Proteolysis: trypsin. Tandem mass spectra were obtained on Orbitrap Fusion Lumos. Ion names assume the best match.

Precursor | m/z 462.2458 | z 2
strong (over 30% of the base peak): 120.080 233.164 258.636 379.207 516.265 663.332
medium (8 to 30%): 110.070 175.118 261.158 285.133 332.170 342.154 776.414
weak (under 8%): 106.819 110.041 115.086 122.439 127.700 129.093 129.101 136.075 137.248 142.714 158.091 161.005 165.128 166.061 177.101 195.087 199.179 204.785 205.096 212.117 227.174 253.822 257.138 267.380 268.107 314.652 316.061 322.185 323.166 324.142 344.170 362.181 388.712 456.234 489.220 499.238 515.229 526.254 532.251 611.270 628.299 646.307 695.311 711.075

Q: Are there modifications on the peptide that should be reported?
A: No, nothing to report.

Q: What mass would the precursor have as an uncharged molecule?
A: It comes to 922.477 Da, via (m/z − 1.00728) × 2.

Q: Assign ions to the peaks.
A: [(175.12, "y1+ +R"), (322.19, "y2+ +F"), (379.21, "y3+ +G"), (516.27, "y4+ +H"), (258.64, "y4++"), (663.33, "y5+ +F"), (332.17, "y5++"), (776.41, "y6+ +I"), (388.71, "y6++"), (261.16, "b2+ +FI"), (158.09, "y1-NH3+"), (362.18, "y3-NH3+"), (499.24, "y4-NH3+"), (646.31, "y5-NH3+"), (233.16, "a2+"), (177.10, "internal-GF-CO"), (195.09, "internal-HG"), (205.10, "internal-GF"), (257.14, "internal-FH-CO"), (285.13, "internal-FH"), (342.15, "internal-FHG"), (489.22, "internal-FHGF"), (110.07, "imm H"), (120.08, "imm F")]

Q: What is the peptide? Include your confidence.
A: FIFHGFR
Estimated confidence: confident, 99%